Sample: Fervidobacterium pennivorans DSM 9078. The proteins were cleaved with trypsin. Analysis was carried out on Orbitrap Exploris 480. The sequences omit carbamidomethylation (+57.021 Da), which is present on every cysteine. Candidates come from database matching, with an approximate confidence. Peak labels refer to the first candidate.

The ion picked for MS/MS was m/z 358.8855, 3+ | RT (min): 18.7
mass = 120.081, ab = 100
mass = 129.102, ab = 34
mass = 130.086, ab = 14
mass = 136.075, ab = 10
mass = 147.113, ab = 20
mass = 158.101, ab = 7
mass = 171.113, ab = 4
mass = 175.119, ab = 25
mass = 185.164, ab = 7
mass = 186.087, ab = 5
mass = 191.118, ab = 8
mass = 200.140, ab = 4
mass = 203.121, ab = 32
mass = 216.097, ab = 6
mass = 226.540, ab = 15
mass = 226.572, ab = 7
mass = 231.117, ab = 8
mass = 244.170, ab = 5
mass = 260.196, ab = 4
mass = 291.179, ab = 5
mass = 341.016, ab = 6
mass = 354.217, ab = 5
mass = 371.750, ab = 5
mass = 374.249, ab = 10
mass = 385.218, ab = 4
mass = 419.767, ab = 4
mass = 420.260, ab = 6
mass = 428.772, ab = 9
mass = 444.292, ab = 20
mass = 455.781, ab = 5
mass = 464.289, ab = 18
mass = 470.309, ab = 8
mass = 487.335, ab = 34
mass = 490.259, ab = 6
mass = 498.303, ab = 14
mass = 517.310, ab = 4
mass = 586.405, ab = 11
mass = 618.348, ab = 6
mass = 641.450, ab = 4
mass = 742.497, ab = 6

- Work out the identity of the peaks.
  147.113 = y1 +K | 260.196 = y2 +I | 641.450 = y5 +KRP | 742.497 = y6 +T | 371.750 = y6^2+ | 428.772 = y7^2+ +N | 464.289 = y8^2+ +A | 129.102 = y1-H2O | 130.086 = y1-NH3 | 419.767 = y7-H2O^2+ | 420.260 = y7-NH3^2+ | 455.781 = y8-NH3^2+ | 191.118 = a2 | 186.087 = AN internal | 216.097 = NT internal | 120.081 = Imm-F

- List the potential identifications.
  {"FANTKRPIK": "near certain, 99%"}

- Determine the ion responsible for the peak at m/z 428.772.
  At m/z 428.772 the ion is y7^2+, which denotes the last 7 residues (NTKRPIK), charge 2+.

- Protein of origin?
  D-Lysine 5,6-aminomutase alpha subunit (Ferpe_0545, H9UAZ0), residues 485 to 493.

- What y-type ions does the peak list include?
  y1, y2, y5, y6, y7 and y8.

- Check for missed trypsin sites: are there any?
  1 skipped, after K5.